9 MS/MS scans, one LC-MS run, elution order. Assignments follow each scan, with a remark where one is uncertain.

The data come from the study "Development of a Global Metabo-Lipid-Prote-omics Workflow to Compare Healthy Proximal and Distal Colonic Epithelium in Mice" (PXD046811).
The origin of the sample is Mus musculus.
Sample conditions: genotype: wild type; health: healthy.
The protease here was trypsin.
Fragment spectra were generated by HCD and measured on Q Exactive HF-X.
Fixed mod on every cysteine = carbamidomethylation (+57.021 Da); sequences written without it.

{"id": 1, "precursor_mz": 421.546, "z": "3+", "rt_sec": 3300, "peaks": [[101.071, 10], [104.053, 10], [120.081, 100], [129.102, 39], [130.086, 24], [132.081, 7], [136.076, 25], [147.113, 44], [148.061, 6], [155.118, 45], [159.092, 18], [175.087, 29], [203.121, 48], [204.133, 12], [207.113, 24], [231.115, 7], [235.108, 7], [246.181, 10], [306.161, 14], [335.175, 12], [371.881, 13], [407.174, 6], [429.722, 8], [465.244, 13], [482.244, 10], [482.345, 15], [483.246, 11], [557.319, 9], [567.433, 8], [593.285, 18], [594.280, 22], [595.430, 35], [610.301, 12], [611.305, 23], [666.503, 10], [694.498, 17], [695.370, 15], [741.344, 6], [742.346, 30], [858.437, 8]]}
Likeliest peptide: FWAYEQYKK, 0.99
Explained intensity: 40% | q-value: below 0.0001 | Protein: Mitochondrial adenyl nucleotide antiporter SLC25A24 (Slc25a24, Q8BMD8) | Protein's organism: Mus musculus
Fragment matches: 101.071 = immonium Q, 120.081 = immonium F, 129.102 = y1-H2O, 130.086 = y1-NH3, 136.076 = immonium Y, 147.113 = y1, 159.092 = immonium W, 306.161 = a2, 429.722 = y6++, 465.244 = y7++, 695.370 = y5, 858.437 = y6
Further peaks fit a co-eluting peptide: VMQFMGK, 2+, precursor 420.71. Ions: 204.133 = y2, 231.115 = b2, 335.175 = y3, 482.244 = y4, 610.301 = y5, 741.344 = y6

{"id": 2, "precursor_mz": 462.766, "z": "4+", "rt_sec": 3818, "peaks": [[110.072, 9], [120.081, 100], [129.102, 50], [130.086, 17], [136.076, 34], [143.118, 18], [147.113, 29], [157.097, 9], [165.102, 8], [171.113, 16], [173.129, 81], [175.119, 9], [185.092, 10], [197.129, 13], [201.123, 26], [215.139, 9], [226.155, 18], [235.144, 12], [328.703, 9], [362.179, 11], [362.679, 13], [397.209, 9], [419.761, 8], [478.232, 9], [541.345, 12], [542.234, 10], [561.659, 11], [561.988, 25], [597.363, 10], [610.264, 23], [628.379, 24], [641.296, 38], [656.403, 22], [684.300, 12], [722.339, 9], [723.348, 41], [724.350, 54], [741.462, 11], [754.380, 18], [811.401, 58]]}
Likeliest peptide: FQEHIIQAPKPVEAIK, 0.90
Explained intensity: 31% | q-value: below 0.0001 | Protein: Cysteine and histidine-rich domain-containing protein 1 (Chordc1, Q9D1P4) | Protein's organism: Mus musculus
Fragment matches: 110.072 = immonium H, 120.081 = immonium F, 129.102 = y1-H2O, 130.086 = y1-NH3, 147.113 = y1, 328.703 = y6++, 397.209 = internal-PVEA, 541.345 = y5-H2O, 542.234 = b4, 597.363 = y11++, 656.403 = y6
Further peaks fit a co-eluting peptide: LGIYEAMK, 2+, precursor 462.75. Ions: 171.113 = b2, 478.232 = y4, 641.296 = y5, 754.380 = y6, 811.401 = y7

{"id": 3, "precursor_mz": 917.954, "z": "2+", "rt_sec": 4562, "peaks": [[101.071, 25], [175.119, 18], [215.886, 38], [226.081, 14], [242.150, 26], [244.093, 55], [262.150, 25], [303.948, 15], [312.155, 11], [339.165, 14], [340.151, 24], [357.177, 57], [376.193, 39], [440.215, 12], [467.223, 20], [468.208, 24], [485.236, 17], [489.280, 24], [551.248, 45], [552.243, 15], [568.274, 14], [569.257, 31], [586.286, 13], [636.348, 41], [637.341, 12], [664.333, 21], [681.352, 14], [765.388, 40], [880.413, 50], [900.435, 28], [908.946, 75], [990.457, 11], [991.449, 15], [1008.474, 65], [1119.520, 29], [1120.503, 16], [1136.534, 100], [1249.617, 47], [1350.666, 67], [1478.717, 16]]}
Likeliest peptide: QDLQTLQQDEFLNSR, 0.99
Explained intensity: 83% | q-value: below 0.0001 | Protein: Aftiphilin (Aftph, Q80WT5) | Protein's organism: Mus musculus
Fragment matches: 101.071 = a1, 175.119 = y1, 226.081 = b2-H2O, 242.150 = internal-LQ, 244.093 = b2, 262.150 = y2, 339.165 = b3-H2O, 340.151 = b3-NH3, 357.177 = b3, 376.193 = y3, 467.223 = b4-H2O, 468.208 = b4-NH3, 485.236 = b4, 489.280 = y4, 568.274 = b5-H2O, 569.257 = b5-NH3, 586.286 = b5, 636.348 = y5, 681.352 = b6-H2O, 765.388 = y6, 880.413 = y7, 908.946 = precursor-H2O++, 990.457 = y8-H2O, 991.449 = y8-NH3, 1008.474 = y8, 1119.520 = y9-NH3, 1136.534 = y9, 1249.617 = y10, 1350.666 = y11, 1478.717 = y12

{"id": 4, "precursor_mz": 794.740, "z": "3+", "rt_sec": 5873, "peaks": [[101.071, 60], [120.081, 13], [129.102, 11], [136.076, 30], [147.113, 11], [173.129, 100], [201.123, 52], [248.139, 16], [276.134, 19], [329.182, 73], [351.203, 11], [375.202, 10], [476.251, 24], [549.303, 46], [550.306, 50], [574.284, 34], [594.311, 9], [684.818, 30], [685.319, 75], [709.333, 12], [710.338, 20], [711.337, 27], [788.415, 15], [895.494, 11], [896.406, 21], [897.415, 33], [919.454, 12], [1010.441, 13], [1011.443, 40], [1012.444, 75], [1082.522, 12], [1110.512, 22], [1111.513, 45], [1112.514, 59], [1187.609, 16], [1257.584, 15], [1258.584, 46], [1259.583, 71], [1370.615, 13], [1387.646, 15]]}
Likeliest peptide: VVIHSPYVYEIYMTLPSENK, 0.90
Explained intensity: 12% | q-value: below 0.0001 | Protein: Acyl-coenzyme A diphosphatase NUDT19 (Nudt19, P11930) | Protein's organism: Mus musculus
Fragment matches: 129.102 = y1-H2O, 136.076 = immonium Y, 147.113 = y1, 574.284 = y5, 594.311 = b10++, 788.415 = y7, 919.454 = y8, 1082.522 = y9, 1187.609 = b10

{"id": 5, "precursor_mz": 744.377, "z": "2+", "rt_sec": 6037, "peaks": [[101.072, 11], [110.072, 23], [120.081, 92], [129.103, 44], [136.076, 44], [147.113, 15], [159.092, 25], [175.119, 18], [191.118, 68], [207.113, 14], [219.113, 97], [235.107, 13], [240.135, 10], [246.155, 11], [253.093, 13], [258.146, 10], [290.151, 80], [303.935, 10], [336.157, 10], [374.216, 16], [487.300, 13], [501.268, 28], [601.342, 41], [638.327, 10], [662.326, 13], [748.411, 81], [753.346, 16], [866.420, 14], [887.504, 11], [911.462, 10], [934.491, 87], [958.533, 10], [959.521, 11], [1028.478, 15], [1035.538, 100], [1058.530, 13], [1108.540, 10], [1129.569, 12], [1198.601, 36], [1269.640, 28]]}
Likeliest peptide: AFAYTWFNLQAR, 0.99
Explained intensity: 75% | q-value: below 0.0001
Fragment matches: 101.072 = immonium Q, 120.081 = immonium F, 136.076 = immonium Y, 159.092 = immonium W, 175.119 = y1, 191.118 = a2, 207.113 = internal-AY-CO, 219.113 = b2, 235.107 = internal-AY, 246.155 = y2, 290.151 = b3, 336.157 = internal-AYT, 374.216 = y3, 487.300 = y4, 601.342 = y5, 748.411 = y6, 934.491 = y7, 1035.538 = y8, 1198.601 = y9, 1269.640 = y10
Further peaks fit a co-eluting peptide: VCEHLNLLEKDYFGLLFQDHPEQK, 4+, precursor 743.87. Ions: 147.113 = y1, 501.268 = y4, 638.327 = y5, 866.420 = b7, 1028.478 = y8

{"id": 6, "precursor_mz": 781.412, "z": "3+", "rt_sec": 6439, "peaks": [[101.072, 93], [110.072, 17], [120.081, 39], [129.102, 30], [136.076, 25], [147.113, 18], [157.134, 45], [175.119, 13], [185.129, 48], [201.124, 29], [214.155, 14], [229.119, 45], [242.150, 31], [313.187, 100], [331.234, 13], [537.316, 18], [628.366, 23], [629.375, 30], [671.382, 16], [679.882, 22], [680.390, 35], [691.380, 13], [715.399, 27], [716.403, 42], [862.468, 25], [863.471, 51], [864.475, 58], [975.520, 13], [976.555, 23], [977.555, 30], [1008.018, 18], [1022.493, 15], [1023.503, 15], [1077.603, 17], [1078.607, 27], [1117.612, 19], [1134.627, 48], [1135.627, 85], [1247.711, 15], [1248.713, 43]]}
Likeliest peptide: IDVSSTEGYDLFITQLKDGLK, 0.60
Fragment matches: 101.072 = immonium Q, 120.081 = immonium F, 129.102 = y1-H2O, 136.076 = immonium Y, 147.113 = y1, 201.124 = a2, 229.119 = b2, 629.375 = y11-H2O++, 1008.018 = y18++
Further peaks fit a co-eluting peptide: ALQLGTLFSPAEALK, 2+, precursor 779.95. Ions: 185.129 = b2, 313.187 = b3, 331.234 = y3, 628.366 = y6, 715.399 = y7, 862.468 = y8

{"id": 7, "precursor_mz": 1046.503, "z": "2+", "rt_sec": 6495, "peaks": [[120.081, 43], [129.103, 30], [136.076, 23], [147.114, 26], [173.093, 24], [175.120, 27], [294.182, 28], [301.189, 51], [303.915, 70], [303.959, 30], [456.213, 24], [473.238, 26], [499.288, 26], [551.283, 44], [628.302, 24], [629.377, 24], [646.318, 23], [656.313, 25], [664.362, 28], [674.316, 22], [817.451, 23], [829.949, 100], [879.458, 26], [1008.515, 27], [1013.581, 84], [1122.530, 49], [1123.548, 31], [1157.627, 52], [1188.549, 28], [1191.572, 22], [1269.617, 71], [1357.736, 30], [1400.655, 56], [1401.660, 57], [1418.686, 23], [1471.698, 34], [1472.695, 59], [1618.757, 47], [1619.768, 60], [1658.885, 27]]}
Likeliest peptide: ATSNVFAMFDQSQIQEFK at M+1, 0.90
Explained intensity: 49%
Fragment matches: 120.081 = immonium F, 129.103 = y1-H2O, 147.114 = y1, 173.093 = b2, 294.182 = y2, 456.213 = b5-NH3, 473.238 = b5, 551.283 = y4, 664.362 = y5, 674.316 = b7-NH3, 879.458 = y7, 1122.530 = y9, 1269.617 = y10, 1400.655 = y11, 1401.660 = y11 iso1, 1471.698 = y12, 1472.695 = y12 iso1, 1618.757 = y13, 1619.768 = y13 iso1

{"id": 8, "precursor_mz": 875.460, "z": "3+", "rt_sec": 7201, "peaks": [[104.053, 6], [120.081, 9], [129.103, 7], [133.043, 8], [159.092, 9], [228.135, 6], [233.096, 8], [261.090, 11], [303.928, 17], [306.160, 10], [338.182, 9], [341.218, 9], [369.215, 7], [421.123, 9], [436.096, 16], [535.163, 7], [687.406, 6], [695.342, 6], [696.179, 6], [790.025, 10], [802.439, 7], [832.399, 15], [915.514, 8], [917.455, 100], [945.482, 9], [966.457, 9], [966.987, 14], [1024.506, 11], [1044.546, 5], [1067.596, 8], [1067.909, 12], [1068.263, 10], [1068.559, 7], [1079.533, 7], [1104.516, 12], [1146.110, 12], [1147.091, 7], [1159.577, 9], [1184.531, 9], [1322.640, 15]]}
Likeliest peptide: WFSQGSRPFIFQEVIDLGGEAIK, 0.60
Fragment matches: 120.081 = immonium F, 129.103 = y1-H2O, 159.092 = immonium W, 306.160 = a2, 687.406 = y7, 802.439 = y8, 915.514 = y9, 1146.110 = y21++

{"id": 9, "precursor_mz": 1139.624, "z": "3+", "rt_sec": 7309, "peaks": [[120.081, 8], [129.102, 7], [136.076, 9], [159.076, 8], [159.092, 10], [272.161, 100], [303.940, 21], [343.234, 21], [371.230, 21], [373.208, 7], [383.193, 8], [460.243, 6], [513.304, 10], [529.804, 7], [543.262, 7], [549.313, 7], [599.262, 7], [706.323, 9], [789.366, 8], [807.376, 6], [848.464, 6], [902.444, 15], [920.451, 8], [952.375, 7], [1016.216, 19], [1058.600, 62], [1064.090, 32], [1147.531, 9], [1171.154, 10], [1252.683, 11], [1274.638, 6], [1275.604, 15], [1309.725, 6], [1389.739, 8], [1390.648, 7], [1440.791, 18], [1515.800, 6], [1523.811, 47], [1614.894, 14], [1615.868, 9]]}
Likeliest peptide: TGLVPTACLYTIPSVTKPSTQLLSLLAMSPEK, 0.90
Explained intensity: 53% | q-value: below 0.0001 | Protein: Unconventional myosin-VIIb (Myo7b, Q99MZ6) | Protein's organism: Mus musculus
Fragment matches: 129.102 = y1-H2O, 136.076 = immonium Y, 159.076 = b2, 272.161 = b3, 343.234 = a4, 371.230 = b4, 373.208 = y3, 460.243 = y4, 513.304 = internal-PSVTK, 543.262 = internal-PTACL, 706.323 = internal-PTACLY, 1064.090 = y20++, 1171.154 = y22++, 1252.683 = y23++, 1523.811 = y28++, 1614.894 = y15